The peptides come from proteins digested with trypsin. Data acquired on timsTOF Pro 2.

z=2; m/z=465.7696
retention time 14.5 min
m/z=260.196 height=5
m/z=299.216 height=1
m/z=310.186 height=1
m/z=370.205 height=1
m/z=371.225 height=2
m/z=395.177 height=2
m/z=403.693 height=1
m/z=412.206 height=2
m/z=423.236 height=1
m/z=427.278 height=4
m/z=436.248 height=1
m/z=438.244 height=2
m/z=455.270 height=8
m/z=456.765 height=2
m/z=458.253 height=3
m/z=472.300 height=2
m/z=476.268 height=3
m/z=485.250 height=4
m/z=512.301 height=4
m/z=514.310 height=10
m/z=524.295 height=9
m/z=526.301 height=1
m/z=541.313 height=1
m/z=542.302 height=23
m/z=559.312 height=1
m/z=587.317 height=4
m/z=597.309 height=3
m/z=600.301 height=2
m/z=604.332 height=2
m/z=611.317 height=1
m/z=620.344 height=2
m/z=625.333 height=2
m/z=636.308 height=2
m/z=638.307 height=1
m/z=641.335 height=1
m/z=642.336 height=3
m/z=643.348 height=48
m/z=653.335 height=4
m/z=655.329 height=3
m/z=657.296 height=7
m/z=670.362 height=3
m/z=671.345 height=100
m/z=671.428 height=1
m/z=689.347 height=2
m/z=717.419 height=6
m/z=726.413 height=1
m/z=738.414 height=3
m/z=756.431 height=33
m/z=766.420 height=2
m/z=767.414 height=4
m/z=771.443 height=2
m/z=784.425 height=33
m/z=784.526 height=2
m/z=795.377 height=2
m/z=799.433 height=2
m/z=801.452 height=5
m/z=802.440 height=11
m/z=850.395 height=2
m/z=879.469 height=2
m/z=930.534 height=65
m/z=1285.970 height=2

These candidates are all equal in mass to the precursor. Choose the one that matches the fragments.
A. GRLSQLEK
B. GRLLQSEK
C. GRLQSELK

The answer is C. Match counts for b and y ions: 4 for A, 3 for B and 8 for C.

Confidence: secure, 99%
Matched peaks: 260.196 y(2), 476.268 y(4), 604.332 y(5), 717.419 y(6), 455.270 b(4), 542.302 b(5), 671.345 b(6), 784.425 b(7), 371.225 y(3)-H2O, 458.253 y(4)-H2O, 310.186 b(3)-NH3, 438.244 b(4)-NH3, 524.295 b(5)-H2O, 653.335 b(6)-H2O, 766.420 b(7)-H2O, 767.414 b(7)-NH3, 299.216 a(3), 427.278 a(4), 514.310 a(5), 643.348 a(6), 756.431 a(7), 456.765 parent-H2O²⁺, 930.534 parent